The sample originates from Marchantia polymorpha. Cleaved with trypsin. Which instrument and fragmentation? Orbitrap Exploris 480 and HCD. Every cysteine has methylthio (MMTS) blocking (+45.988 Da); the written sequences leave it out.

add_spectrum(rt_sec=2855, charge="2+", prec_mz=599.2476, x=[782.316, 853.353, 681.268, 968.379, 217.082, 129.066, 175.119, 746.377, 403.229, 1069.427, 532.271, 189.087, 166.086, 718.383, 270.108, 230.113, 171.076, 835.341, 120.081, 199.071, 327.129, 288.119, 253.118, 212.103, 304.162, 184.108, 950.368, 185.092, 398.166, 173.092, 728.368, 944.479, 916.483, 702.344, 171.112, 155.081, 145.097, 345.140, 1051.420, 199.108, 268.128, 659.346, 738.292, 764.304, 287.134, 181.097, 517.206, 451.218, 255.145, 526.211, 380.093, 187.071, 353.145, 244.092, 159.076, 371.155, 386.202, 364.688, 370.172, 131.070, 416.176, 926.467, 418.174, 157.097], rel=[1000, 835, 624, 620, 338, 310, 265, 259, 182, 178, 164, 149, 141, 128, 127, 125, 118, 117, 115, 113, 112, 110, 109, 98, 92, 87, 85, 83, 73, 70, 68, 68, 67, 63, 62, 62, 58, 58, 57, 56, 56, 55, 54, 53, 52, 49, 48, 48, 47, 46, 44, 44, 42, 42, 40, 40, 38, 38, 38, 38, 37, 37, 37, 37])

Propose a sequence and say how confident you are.
GATDATCEVER
Match confidence: very strong

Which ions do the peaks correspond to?
ion	m/z
y1	175.119
y2	304.162
y3	403.229
y4	532.271
y5	681.268
y6	782.316
y7	853.353
y8	968.379
y9	1069.427
b2	129.066
b3	230.113
b4	345.140
b5	416.176
y2-NH3	287.134
y3-NH3	386.202
y6-H2O	764.304
y7-H2O	835.341
y7-H2O++	418.174
y8-H2O	950.368
y9-H2O	1051.420
y9-H2O++	526.211
b3-H2O	212.103
b4-H2O	327.129
b5-H2O	398.166
internal-AT-CO	145.097
internal-AT-H2O	155.081
internal-DA-CO	159.076
internal-AT	173.092
internal-DA	187.071
internal-TD-CO	189.087
internal-TD-H2O	199.071
internal-TD	217.082
internal-ATD-H2O	270.108
internal-ATD	288.119
internal-TCE	380.093

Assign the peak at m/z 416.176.
Peak m/z 416.176 -> b5: the first 5 residues (GATDA), charge 1+.

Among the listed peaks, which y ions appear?
y1, y2, y3, y4, y5, y6, y7, y8 and y9.

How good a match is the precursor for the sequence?
m/z (calc) = 599.2474; error = +0.4 ppm.